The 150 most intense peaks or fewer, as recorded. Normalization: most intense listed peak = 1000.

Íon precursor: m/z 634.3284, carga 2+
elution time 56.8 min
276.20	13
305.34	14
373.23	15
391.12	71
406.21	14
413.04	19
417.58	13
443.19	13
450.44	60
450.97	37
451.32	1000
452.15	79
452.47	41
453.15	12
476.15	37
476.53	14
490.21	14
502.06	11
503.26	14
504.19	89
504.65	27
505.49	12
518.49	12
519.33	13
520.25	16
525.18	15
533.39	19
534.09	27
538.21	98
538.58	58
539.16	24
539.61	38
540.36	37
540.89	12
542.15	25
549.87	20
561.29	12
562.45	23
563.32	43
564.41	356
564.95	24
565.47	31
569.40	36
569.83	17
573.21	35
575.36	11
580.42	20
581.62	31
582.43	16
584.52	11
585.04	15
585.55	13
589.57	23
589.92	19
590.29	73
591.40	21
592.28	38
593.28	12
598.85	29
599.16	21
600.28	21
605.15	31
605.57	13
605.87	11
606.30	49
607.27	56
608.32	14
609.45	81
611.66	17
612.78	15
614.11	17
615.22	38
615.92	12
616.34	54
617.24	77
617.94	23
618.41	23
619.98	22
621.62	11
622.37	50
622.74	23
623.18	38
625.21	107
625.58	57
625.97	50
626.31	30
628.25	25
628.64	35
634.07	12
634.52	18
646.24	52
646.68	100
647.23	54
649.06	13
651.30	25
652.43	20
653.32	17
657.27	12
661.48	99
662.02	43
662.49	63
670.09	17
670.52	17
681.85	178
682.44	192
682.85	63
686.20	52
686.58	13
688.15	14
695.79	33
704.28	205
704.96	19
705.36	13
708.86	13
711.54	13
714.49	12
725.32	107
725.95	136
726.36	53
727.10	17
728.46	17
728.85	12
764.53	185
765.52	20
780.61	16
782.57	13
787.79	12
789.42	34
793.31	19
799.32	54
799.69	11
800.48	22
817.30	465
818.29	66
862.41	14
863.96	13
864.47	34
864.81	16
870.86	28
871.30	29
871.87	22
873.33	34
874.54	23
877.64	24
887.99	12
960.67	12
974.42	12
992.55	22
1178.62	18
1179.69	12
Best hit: C[Carbamidomethyl]DDLEALK[TMTpro]
Estimated probability: 0.95
Elemental formula: C47[13C]7H91N11[15N]2O19S | Error: -2.2 ppm | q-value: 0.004 | From protein: Integrin beta-1 (ITGB1, P05556) | Protein positions: 64-71 | Measured neutral mass: 1266.642 Da
Fragment assignments:
391.12  b3
451.32  y1
452.15  y1 iso1
504.19  b4
564.41  y2
615.22  b5-H2O
625.21  precursor-H2O^2
686.20  b6-H2O
704.28  b6
764.53  y4
765.52  y4 iso1
799.32  b7-H2O
817.30  b7
818.29  b7 iso1
877.64  y5
992.55  y6

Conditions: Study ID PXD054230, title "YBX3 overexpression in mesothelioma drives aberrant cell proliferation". Sample origin: Homo sapiens. OOPS (AGPC phase partition) interfaces and inputs solubilised in RapiGest, reduced, alkylated, trypsin digested, TMTpro labelled, high-pH reverse-phase fractionated; nano-LC C18 on Orbitrap Eclipse, DDA with TMT MS2/MS3. Recorded for this sample: material: cultured cells; mixed conditions: mesothelioma patient-derived cell lines 7T, 8T, 13T and healthy primary control cells. Digestion protease: trypsin. Ion dissociation was performed by CID. Fragment masses are of low resolution, good to about 0.5 m/z.